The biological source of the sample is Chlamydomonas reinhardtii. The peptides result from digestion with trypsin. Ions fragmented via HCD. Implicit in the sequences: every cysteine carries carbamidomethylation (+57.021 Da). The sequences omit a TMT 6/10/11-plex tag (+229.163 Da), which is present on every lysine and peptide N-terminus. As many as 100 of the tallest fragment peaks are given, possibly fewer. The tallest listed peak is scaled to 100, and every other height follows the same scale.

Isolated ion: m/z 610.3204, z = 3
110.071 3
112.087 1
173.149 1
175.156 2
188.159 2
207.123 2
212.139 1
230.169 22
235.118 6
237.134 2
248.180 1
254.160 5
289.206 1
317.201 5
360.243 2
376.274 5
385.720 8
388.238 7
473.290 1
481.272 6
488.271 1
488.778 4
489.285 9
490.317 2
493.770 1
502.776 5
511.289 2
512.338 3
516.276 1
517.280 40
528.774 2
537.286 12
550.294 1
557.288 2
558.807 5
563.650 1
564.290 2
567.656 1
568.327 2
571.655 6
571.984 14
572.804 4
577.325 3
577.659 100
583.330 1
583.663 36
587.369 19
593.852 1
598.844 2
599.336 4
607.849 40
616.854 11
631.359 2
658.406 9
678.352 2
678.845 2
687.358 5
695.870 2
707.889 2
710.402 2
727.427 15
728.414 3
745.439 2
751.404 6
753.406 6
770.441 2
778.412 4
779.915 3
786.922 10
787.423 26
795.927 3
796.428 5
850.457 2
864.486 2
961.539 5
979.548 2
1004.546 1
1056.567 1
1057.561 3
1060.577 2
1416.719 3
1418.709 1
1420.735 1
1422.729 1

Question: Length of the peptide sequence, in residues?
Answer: The peptide has 12 residues.

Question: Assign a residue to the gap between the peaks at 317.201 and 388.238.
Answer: The interval measures 71.037 and matches alanine (A), residue mass 71.037.

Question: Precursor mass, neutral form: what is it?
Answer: 1827.939 Da, found by subtracting 1.00728 from the m/z and multiplying the difference by 3.

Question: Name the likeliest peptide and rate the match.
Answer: SAEPRPHS[Phospho]APNK
Estimated confidence: 99%

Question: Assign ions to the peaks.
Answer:
ion	m/z
p-H3PO4+++	577.659
y9-H3PO4++	607.849
b3	517.280
tag ion	230.169
y3	587.369
y5-H3PO4	727.427
b8-H3PO4++	537.286
a3	489.285
y4	658.406
b5++	385.720
b2	388.238
internal PH	235.118
y7-H3PO4++	481.272
b5-NH3	753.406
y1	376.274
b7++	502.776
b1	317.201
internal PR	254.160
y7-H3PO4	961.539
b9-H3PO4++	572.804
imm. H	110.071
internal PH-CO	207.123
y11-H3PO4++	707.889
y2	490.317
a2	360.243
b11-H3PO4++	678.352
y6-H3PO4	864.486
b6-NH3	850.457
imm. R-NH3	112.087
a1	289.206
internal PRPH	488.271
y2-NH3	473.290
b7-H2O++	493.770
b7	1004.546

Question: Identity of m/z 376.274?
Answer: Ion: y1. m/z: 376.274. Corresponds to the last residue (K), charge 1+.

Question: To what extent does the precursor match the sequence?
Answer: Calculated m/z 610.3206 implies an error of -0.3 ppm.

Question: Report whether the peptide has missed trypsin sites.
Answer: None.

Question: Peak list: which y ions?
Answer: y1, y2, y3 and y4.